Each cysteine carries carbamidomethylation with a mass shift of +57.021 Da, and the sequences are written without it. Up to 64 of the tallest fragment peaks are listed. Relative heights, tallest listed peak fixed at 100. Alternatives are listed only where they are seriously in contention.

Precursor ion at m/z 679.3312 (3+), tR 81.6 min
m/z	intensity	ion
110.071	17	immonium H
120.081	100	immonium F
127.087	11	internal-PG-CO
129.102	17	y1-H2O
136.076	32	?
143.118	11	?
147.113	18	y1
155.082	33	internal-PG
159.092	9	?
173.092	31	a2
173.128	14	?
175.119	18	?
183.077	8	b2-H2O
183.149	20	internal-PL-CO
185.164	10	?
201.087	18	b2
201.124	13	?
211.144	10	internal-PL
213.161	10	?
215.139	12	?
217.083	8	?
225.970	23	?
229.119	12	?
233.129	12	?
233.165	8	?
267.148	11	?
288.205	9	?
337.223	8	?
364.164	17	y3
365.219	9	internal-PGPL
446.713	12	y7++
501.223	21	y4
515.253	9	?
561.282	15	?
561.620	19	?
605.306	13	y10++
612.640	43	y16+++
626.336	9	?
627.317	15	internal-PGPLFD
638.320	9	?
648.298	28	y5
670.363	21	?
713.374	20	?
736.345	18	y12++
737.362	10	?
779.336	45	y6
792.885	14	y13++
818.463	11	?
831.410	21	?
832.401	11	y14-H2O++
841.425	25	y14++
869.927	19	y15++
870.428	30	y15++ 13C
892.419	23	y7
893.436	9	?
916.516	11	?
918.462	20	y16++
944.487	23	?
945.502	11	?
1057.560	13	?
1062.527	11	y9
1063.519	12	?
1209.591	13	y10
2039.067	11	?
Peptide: EAPGPLFDFGLLMFHCGK
ID confidence: very high
Elemental formula: C95H138N22O24S2 | Monoisotopic mass: 2034.9696 Da | Precursor mass error: +1.1 ppm | Precursor neutral mass: 2034.972 Da | Residues the ladder does not order: E1-A2, F7-D8, G10-L11, C16-G17

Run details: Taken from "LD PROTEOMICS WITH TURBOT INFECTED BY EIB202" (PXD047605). The material is from Scophthalmus maximus. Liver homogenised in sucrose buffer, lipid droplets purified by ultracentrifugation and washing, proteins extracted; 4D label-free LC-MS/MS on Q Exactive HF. Recorded for this sample: material: liver lipid droplets; time: 48 hours post-injection; treatment: PBS injection (control). The protease used was trypsin. The spectra come from Q Exactive HF, and fragmentation was by HCD.